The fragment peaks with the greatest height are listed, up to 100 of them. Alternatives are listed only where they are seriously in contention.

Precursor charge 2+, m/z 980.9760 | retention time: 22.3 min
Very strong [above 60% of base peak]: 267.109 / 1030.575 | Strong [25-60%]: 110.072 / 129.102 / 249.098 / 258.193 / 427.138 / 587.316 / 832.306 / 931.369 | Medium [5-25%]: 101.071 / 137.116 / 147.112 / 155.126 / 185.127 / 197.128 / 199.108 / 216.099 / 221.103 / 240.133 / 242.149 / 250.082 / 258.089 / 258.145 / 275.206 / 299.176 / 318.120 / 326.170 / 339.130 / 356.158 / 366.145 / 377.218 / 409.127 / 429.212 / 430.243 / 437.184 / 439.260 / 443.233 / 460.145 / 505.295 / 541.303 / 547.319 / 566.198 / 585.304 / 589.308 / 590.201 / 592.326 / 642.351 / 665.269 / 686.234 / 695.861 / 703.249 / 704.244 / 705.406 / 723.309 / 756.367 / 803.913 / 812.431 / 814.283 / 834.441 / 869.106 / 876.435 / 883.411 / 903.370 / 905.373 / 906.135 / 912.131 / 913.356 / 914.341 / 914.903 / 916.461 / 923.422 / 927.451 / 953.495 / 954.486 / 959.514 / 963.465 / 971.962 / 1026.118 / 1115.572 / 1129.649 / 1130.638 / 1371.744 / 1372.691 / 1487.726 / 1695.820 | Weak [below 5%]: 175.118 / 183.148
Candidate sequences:
- EHC[Carbamidomethyl]YNQVPVELSTEKK: 0.99
Mods: carbamidomethylation on C3
Formula: C84H133N23O29S
Error: +0.7 ppm
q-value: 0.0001
From protein: Bifunctional 3'-5' exonuclease/ATP-dependent helicase WRN (WRN, Q14191)
Protein positions: 1088-1103
Organism: Homo sapiens
Observed mass: 1959.937 Da
Labelled peaks: y1 147.11 | y2 275.21 | y4 505.30 | y5 592.33 | y6 705.41 | y7 834.44 | y9 1030.58 | y10 1129.65 | y12 1371.74 | y15^2 916.46 | b2 267.11 | b3 427.14 | b4 590.20 | b5 704.24 | b6 832.31 | b7 931.37 | y1-H2O 129.10 | b2-H2O 249.10 | b3-H2O 409.13 | b5-H2O 686.23 | b6-H2O 814.28 | b7-H2O 913.36 | b7-NH3 914.34 | a7 903.37 | p-H2O^2 971.96 | int VP 197.13 | int EK-H2O 240.13 | int EK 258.15 | int PVE 326.17 | int C[Carbamidomethyl]YNQ 566.20 | imm(Q) 101.07 | imm(H) 110.07

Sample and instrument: Organism of origin: Homo sapiens. The sample: strain: HEK293T; material: nuclear extract pull-down; extract: mononucleosome pull-down, in-gel digest; bait: H2AK119ub1 mononucleosome and unmodified H2A mononucleosome mixed. Proteins were proteolysed with trypsin. The instrument was Q Exactive, and the fragmentation method was HCD.